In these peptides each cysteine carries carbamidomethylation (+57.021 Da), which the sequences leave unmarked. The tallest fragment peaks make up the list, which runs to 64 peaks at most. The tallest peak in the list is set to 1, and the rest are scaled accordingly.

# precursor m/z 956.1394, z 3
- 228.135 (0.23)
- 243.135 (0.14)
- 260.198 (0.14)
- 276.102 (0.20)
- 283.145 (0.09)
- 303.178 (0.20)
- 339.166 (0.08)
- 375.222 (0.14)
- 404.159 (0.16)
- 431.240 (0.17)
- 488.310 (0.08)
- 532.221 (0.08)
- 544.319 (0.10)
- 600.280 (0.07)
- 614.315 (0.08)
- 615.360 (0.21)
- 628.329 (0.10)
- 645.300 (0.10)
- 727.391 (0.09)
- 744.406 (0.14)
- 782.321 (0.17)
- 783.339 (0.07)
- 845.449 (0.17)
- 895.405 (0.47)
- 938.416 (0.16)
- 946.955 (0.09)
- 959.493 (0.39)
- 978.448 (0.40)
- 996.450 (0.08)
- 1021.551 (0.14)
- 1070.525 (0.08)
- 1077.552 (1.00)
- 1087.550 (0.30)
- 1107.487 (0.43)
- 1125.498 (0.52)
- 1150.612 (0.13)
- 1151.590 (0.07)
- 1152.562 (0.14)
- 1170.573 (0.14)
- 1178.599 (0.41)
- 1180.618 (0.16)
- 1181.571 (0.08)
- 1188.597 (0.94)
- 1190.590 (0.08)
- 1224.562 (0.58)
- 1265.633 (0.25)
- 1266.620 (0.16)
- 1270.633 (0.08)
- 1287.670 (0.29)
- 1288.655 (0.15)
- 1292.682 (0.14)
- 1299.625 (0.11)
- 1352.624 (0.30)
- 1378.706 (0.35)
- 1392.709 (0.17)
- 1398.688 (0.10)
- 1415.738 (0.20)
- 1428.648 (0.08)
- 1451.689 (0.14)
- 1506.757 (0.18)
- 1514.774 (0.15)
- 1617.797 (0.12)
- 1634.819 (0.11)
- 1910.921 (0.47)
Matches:
* [Carbamyl]-AWHESQITEVQVQVTQNTEALQGAR - tentative
Fragment ions: 228.135 = internal VQ; 303.178 = y(3); 431.240 = y(4); 544.319 = y(5); 615.360 = y(6); 744.406 = y(7); 782.321 = b(6); 845.449 = y(8); 895.405 = b(7); 959.493 = y(9); 978.448 = b(8)-H2O; 996.450 = b(8); 1070.525 = y(10)-NH3; 1087.550 = y(10); 1107.487 = b(9)-H2O; 1125.498 = b(9); 1150.612 = y(21)++; 1170.573 = y(11)-H2O; 1188.597 = y(11); 1224.562 = b(10); 1270.633 = y(12)-NH3; 1287.670 = y(12); 1352.624 = b(11); 1398.688 = y(13)-NH3; 1415.738 = y(13); 1451.689 = b(12); 1514.774 = y(14)

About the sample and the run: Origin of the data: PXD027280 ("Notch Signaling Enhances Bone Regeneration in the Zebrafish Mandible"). The sample was taken from Danio rerio. Homogenized mandible tissue protein (200 µg) digested by FASP with LysC and trypsin, C18 desalted; nanoUPLC 180 min reversed-phase gradient on Q Exactive HF, positive ESI, Top15 data-dependent HCD. The sample: material: regenerating mandible tissue. Digestion of the proteins employed trypsin. The instrument used was Q Exactive HF. Multiply charged fragments may be listed at their singly charged m/z, since the data were charge-deconvoluted.